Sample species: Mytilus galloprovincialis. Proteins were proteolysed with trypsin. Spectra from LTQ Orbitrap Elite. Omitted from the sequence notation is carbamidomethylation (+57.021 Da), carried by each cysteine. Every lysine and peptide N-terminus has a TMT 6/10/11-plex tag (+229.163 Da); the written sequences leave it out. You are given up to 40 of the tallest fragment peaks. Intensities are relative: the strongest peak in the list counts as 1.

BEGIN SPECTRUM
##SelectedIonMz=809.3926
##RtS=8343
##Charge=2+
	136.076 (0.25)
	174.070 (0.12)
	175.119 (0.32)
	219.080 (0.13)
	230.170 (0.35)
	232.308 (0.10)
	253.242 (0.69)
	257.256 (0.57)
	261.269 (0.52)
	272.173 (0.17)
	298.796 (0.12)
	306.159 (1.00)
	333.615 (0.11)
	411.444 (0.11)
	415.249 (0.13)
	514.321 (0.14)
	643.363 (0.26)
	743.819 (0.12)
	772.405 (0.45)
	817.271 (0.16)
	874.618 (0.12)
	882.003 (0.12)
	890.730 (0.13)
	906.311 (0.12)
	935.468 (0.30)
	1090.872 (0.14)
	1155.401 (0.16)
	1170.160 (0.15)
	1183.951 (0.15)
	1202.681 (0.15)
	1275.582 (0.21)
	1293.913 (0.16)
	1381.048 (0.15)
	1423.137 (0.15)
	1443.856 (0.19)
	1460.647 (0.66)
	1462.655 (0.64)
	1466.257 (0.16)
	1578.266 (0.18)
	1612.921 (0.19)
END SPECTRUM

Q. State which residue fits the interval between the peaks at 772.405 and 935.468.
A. Peak-to-peak difference 163.063; matches tyrosine (Y), residue mass 163.063.

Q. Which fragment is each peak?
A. 175.119 = y1; 306.159 = y2; 415.249 = b2; 514.321 = b3; 643.363 = b4; 772.405 = b5; 935.468 = b6; 136.076 = Imm-Y; 230.170 = intact tag

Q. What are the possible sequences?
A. NAVEEYVYDMR
Confidence: near certain, 99%
Other possibilities: n/a